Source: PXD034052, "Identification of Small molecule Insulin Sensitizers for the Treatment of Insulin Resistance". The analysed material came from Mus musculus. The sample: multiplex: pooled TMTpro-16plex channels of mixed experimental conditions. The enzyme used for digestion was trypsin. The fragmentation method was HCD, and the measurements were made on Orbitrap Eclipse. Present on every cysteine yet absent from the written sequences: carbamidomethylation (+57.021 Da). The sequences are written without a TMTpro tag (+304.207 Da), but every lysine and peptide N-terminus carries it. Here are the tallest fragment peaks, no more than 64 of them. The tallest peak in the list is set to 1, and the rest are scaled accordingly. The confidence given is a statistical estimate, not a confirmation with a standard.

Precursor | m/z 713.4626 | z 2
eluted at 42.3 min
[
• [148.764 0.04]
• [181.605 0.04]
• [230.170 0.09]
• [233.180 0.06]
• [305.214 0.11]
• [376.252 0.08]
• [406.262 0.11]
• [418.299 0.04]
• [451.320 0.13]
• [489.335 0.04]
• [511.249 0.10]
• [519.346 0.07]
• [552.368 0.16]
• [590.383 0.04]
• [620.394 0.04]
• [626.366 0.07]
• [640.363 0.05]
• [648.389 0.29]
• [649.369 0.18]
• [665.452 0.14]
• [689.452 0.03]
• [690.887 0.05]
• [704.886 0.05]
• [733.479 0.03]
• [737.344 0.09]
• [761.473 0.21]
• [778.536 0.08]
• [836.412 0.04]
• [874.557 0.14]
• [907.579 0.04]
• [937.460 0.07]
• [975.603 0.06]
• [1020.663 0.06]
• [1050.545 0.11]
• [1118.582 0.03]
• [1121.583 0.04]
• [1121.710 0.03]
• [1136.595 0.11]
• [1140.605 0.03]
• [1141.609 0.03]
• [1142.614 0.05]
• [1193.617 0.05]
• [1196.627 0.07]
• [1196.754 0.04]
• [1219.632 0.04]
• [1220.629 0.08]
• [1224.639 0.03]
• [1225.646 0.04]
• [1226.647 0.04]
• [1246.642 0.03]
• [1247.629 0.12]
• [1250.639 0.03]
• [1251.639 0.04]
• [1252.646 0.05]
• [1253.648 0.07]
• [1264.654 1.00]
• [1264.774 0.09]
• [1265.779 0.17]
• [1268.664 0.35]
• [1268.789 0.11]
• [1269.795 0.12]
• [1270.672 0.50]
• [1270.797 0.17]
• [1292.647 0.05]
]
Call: TLEILTK, 50%; alternatively TLELITK, 50%
Observed mass: 1424.911 Da
Ions assigned (best match): b3 (648.389), b4 (761.473), y2 (552.368), b5 (874.557), y3 (665.452), y1 (451.320), b1 (406.262), tag ion (305.214), y4 (778.536), b2 (519.346), b6 (975.603), y6 (1020.663), y5 (907.579), a3 (620.394), a4 (733.479)